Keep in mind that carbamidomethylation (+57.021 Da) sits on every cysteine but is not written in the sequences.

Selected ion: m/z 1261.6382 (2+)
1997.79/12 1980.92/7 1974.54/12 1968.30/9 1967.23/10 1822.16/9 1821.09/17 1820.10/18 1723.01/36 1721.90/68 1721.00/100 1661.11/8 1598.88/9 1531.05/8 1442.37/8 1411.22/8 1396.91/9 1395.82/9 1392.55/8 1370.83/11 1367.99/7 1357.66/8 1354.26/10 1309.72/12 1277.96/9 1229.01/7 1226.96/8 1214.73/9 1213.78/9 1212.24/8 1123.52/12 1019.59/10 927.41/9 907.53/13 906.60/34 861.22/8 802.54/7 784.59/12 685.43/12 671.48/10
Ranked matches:
1. EITVLFVPDLSECLPSFDVWR | 90%
Modifications: only the fixed ones
Calculated monoisotopic mass: 2521.2563 Da
Explained intensity: 60%
Backbone bonds with an ion: 7 of 20
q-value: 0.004
Order not fixed by the main ion series: E1-L5, P8-L10, E12-C13, P15-R21
Fragment assignments: 906.60 -> y7, 1019.59 -> y8, 1395.82 -> y11, 1721.00 -> y14, 861.22 -> y14^2+, 1820.10 -> y15, 1967.23 -> y16, 802.54 -> b7, 1214.73 -> b11, 685.43 -> b6-H2O, 784.59 -> b7-H2O, 1598.88 -> b14-H2O, 907.53 -> y7 iso1, 1396.91 -> y11 iso1, 1721.90 -> y14 iso1, 1821.09 -> y15 iso1, 1968.30 -> y16 iso1

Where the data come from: The sample was obtained from Arabidopsis thaliana. Peptides were produced with trypsin as the protease. Note that the instrument was LTQ Orbitrap Velos. The fragment scans are low resolution (about ±0.5 m/z).